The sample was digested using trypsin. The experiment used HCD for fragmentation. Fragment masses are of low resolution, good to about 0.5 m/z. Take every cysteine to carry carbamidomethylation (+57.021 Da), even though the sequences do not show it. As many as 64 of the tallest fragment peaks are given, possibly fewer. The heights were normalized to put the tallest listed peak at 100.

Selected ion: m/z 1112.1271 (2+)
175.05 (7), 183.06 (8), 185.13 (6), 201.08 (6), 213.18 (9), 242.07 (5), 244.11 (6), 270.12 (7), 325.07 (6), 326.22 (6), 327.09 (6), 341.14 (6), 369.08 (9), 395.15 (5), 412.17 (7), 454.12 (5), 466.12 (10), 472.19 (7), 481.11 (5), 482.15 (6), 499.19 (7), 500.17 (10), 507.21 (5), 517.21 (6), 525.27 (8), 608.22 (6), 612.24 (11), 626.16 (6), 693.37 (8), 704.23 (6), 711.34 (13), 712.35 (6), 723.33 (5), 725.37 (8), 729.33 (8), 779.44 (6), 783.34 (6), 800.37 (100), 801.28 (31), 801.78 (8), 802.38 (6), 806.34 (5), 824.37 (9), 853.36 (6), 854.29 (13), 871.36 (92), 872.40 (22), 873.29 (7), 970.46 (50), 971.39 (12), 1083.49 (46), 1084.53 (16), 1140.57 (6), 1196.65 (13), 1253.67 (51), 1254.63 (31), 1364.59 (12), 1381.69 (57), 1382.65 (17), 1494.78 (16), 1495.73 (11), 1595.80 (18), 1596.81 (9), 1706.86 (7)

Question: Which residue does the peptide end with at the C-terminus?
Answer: R, that is, arginine.

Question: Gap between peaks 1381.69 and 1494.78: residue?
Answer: The gap equals 113.09 and corresponds to leucine or isoleucine (L/I), which has a residue mass of 113.08.

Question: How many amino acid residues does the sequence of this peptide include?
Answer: It contains 23 residues.

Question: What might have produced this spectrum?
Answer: VLSSLQTIQGLLVAPGGAGSQAR
Match probability: 0.99
Other contenders: nothing close

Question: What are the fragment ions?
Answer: 175.05 [y1], 800.37 [y9], 871.36 [y10], 1083.49 [y12], 1196.65 [y13], 1253.67 [y14], 1381.69 [y15], 1494.78 [y16], 1595.80 [y17], 213.18 [b2], 729.33 [b7], 1140.57 [b11], 783.34 [y9-NH3], 853.36 [y10-H2O], 854.29 [y10-NH3], 1364.59 [y15-NH3], 1706.86 [y18-NH3], 369.08 [b4-H2O], 482.15 [b5-H2O], 711.34 [b7-H2O], 824.37 [b8-H2O], 185.13 [a2], 472.19 [a5], 500.17 [b5 or y5-H2O], 970.46 [y11 or b9], 801.28 [y9 M+1], 872.40 [y10 M+1], 1084.53 [y12 M+1], 1254.63 [y14 M+1], 1382.65 [y15 M+1], 1495.73 [y16 M+1], 1596.81 [y17 M+1]